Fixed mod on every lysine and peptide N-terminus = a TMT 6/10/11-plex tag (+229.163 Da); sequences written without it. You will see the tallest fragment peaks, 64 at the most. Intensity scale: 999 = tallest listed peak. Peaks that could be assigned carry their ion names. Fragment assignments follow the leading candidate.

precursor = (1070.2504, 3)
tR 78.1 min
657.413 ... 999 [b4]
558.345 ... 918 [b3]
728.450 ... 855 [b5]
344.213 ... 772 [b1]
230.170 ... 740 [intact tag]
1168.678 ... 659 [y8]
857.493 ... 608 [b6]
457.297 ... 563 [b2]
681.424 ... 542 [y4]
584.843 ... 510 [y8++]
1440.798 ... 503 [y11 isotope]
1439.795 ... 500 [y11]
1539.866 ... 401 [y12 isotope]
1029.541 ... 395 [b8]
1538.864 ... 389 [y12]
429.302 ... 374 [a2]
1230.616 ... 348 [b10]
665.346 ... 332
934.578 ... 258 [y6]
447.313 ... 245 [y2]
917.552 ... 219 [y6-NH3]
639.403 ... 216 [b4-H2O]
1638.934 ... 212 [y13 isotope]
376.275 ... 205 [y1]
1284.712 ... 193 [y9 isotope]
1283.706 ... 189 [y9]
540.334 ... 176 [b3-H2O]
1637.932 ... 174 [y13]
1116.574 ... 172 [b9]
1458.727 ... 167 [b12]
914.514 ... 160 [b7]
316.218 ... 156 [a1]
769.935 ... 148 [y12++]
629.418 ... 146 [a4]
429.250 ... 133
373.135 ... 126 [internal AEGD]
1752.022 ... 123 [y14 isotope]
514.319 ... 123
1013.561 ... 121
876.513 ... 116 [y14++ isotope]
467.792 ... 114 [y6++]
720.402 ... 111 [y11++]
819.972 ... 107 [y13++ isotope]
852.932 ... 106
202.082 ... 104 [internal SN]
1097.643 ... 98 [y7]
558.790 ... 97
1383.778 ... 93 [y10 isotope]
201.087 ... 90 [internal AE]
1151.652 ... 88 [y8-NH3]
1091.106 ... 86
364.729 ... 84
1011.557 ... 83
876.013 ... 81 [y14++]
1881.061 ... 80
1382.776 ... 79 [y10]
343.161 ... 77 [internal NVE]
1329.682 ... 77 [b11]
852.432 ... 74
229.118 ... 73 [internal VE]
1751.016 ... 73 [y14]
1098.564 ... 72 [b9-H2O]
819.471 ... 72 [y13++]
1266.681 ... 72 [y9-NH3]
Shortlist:
  NITVAEGDSNVELVVGVDAYPRPHAK [99%]
Modified residues: only the fixed ones
Chemical formula: C136[13C]8H232N36[15N]2O44
Explained intensity: 92%
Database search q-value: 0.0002
Neutral mass: 3207.729 Da

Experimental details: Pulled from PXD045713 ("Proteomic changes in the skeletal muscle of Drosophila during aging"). Species of origin: Drosophila melanogaster. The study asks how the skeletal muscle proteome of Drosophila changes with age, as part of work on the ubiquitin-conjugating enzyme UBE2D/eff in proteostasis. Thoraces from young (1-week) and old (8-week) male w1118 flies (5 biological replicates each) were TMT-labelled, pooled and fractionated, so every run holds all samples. Experimental condition: run type: fraction series; strain: w1118; material: thorax (skeletal muscle), male; mixed conditions: age 1 week and 8 weeks; fraction: 15. Digest: trypsin. Fragmentation by HCD; spectra measured on Orbitrap Fusion.